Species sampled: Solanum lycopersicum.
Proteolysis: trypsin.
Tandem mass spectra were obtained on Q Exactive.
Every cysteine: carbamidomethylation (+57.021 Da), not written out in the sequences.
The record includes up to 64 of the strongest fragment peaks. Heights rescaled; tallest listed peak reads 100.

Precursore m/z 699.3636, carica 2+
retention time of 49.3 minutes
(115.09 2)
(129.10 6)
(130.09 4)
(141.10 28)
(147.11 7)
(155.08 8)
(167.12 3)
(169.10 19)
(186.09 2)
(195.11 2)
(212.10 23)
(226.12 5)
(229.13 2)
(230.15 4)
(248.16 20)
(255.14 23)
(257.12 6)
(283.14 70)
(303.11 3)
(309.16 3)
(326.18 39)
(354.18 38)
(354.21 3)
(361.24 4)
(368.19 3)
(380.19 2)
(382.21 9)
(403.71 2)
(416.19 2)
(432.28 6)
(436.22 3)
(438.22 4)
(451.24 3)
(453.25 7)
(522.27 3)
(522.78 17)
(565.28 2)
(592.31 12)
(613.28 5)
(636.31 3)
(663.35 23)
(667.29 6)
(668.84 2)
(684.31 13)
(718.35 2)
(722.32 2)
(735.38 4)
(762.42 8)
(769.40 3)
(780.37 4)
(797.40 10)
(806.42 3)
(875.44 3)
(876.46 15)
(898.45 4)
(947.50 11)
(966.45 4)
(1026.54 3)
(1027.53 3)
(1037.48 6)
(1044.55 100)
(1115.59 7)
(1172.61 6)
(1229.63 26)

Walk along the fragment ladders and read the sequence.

The neutral mass of the precursor (m/z 699.3636, 2+) is 1396.713 Da.

Start at 19.018 (water plus a proton) and follow the y series from the C-terminus:
y1 147.11: +128.09 = K
y2 248.16: +101.05 = T
y3 361.24: +113.08 = L/I
y4 432.28: +71.04 = A
y5 592.31: +160.03 = C(+57.02)
y6 663.35: +71.04 = A
y7 762.42: +99.07 = V
y8 876.46: +114.04 = N
y9 947.50: +71.04 = A
y10 1044.55: +97.05 = P
y11 1115.59: +71.04 = A
y12 1172.61: +57.02 = G
y13 1229.63: +57.02 = G
What remains between the final y ion and the whole peptide (MH+)? 168.09 = possibly A + P

b ladder, starting at 1.007 for a proton, read from the N-terminus:
b2 169.10: +168.09 = possibly A + P
b3 226.12: +57.02 = G
b4 283.14: +57.02 = G
b5 354.18: +71.04 = A
b7 522.27: +168.09 = possibly A + P
b8 636.31: +114.04 = N
b9 735.38: +99.07 = V
b10 806.42: +71.04 = A
b11 966.45: +160.03 = C(+57.02)
b12 1037.48: +71.03 = A
Final b -> MH+ less water: 342.23 = a stretch of undetermined residues

Reading, N- to C-terminus: <gap 168.09>GGAPANVACALTK (unresolved stretches are given as masses). Each L may be isoleucine.

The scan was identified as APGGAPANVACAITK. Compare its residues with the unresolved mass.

The gap of 168.09 is AP, calculated 168.090.
The peptide's calculated mass is 1396.713 Da.

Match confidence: 98%
Fragment annotation: 129.10 [y1-H2O], 130.09 [y1-NH3], 141.10 [a2], 147.11 [y1], 155.08 [int(PG)], 169.10 [b2], 186.09 [int(AN)], 212.10 [int(PGG)], 226.12 [b3], 230.15 [y2-H2O], 248.16 [y2], 255.14 [a4], 283.14 [b4], 303.11 [int(ACA)], 326.18 [a5], 354.18 [b5], 361.24 [y3], 380.19 [int(PGGAP)], 382.21 [int(PANV)], 432.28 [y4], 453.25 [int(PANVA)], 522.27 [b7], 522.78 [y10^2+], 592.31 [y5], 613.28 [int(PANVAC)], 636.31 [b8], 663.35 [y6], 718.35 [b9-NH3], 735.38 [b9], 762.42 [y7], 806.42 [b10], 876.46 [y8], 947.50 [y9], 966.45 [b11], 1026.54 [y10-H2O], 1037.48 [b12], 1044.55 [y10], 1115.59 [y11], 1172.61 [y12], 1229.63 [y13]